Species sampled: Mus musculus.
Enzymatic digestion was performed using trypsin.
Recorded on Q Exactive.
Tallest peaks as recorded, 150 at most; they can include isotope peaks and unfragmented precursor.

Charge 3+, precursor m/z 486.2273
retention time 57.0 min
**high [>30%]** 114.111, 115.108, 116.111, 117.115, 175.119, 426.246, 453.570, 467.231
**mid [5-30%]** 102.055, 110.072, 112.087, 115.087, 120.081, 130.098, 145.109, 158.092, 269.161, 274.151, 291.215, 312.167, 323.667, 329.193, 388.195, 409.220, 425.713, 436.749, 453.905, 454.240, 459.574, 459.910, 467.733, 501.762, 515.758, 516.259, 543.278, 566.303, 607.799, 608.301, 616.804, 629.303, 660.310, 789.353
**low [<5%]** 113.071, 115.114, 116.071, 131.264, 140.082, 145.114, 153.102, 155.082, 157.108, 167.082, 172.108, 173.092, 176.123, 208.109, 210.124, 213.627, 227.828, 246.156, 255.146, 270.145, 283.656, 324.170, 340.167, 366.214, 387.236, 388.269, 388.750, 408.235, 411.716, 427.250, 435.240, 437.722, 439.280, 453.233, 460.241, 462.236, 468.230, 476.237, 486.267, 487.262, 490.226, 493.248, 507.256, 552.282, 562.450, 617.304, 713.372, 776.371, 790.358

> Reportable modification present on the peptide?
Yes. To report: an iTRAQ 4-plex tag on the N-terminus and phosphorylation on T7.

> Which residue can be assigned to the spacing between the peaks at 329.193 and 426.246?
The residue matching the gap of 97.053 is proline (P), residue mass 97.053.

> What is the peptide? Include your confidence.
[+144.1021]-ESERFGT[+79.9663]PPGR
Match confidence: very strong

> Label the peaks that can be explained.
y1 +R 175.119, y3 +PG 329.193, y4 +P 426.246, y4^2 213.627, b1 +[+144.1021]-E 274.151, b3 +SE 490.226, b4^2 +R 323.667, b6^2 +FG 425.713, y1-18 157.108, y1-17 158.092, y3-17 312.167, y4-18 408.235, y4-17 409.220, y5-98^2 255.146, y6-98 566.303, y6-98^2 283.656, y7-98 713.372, y8-98^2 435.240, y10-98^2 543.278, b4-17 629.303, b5-17 776.371, b5-18^2 388.195, b7-98^2 467.231, b8-98^2 515.758, a1 246.156, a3 462.236, precursor-98^3 453.570, int PG 155.082, E immonium 102.055, R-17 immonium 112.087, F immonium 120.081, tag ion 145.109, reporter ion 114.111, reporter ion 115.108, reporter ion 115.114, reporter ion 116.111, reporter ion 117.115, y1 M+1 176.123, b4^2 M+1 324.170, y4 M+1 427.250, precursor-98^3 M+1 453.905, precursor-98^3 M+2 454.240, b7-98^2 M+1 467.733, b7-98^2 M+2 468.230, b8-98^2 M+1 516.259

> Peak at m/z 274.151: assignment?
Peak at m/z 274.151, assigned b1: the first residue (E), charge 1+.

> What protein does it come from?
Kazrin (Kazn, Q69ZS8), residues 693 to 703.

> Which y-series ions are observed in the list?
y1, y3 and y4.

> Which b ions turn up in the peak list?
b1, b3, b4 and b6.